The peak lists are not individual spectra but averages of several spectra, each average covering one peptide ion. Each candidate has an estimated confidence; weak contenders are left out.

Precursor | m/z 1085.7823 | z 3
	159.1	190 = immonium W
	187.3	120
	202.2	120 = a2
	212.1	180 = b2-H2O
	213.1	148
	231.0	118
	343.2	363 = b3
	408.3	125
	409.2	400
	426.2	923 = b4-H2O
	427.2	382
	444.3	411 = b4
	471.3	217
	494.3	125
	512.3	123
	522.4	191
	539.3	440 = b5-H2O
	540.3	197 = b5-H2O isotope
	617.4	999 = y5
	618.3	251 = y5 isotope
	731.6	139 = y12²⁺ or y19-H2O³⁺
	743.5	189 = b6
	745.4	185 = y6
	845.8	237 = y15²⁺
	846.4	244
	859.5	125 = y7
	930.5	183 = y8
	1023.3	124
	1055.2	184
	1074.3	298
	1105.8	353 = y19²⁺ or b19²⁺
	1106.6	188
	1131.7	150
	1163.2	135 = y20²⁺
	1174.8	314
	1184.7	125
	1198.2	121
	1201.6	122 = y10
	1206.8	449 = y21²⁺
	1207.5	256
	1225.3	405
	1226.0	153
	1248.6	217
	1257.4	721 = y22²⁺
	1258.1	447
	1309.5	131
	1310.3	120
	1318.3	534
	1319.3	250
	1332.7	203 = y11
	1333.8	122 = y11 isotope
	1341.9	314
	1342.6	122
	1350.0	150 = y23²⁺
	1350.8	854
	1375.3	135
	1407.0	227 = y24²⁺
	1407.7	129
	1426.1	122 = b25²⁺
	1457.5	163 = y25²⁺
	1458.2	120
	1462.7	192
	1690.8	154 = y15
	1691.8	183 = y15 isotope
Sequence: DNLTLWTSDM(+15.99)QEDGGDEMRDANKPDEEQ
Est. probability: 98%
Modifications: oxidation on M10
Monoisotopic mass: 3254.3252 Da
Share of listed intensity explained: 50%

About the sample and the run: Organism: Zea mays. Fragmentation | HCD. Fragments were measured at unit resolution, so match them within 0.5 m/z.